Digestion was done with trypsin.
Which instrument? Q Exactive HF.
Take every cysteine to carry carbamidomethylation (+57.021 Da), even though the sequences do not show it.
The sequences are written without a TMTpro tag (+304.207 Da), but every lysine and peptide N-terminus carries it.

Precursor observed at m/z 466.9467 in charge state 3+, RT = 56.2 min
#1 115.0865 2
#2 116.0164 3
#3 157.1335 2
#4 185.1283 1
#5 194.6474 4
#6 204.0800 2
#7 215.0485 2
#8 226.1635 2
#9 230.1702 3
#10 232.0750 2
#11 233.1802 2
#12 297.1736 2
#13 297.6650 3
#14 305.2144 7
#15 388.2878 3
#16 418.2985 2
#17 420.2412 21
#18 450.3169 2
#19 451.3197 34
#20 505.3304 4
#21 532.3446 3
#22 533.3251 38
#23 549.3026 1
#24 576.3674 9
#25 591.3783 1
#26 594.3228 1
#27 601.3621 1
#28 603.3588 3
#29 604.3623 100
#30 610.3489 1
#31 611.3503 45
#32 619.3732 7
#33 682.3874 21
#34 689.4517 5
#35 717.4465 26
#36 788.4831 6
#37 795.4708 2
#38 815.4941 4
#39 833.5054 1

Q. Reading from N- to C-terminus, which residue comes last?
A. K, lysine.

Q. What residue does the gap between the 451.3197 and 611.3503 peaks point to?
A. That is a gap of 160.0306, so it matches cysteine (C) with carbamidomethylation (residue mass 160.0306).

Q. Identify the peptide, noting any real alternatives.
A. DLALACK (confidence 0.99)

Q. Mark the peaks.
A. {"int. LA-CO": 157.1335, "int. LA": 185.1283, "int. AC-CO": 204.0800, "y(1)++": 226.1635, "int. AC": 232.0750, "y(2)-NH3++": 297.6650, "intact tag": 305.2144, "b(1)+": 420.2412, "y(1)+": 451.3197, "a(2)+": 505.3304, "b(2)+": 533.3251, "a(3)+": 576.3674, "y(2)-NH3+": 594.3228, "b(3)+": 604.3623, "y(2)+": 611.3503, "y(3)+": 682.3874, "a(4)+": 689.4517, "b(4)+": 717.4465, "b(5)+": 788.4831, "y(4)+": 795.4708}

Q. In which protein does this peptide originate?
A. Hsc70-interacting protein (St13, P50503), residues 203 to 209 (shared; other genes: 1).

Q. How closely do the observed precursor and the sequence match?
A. Error -1.1 ppm vs. calculated m/z 466.9472.

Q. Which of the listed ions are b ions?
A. b1, b2, b3, b4 and b5.

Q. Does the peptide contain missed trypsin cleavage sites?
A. It has none.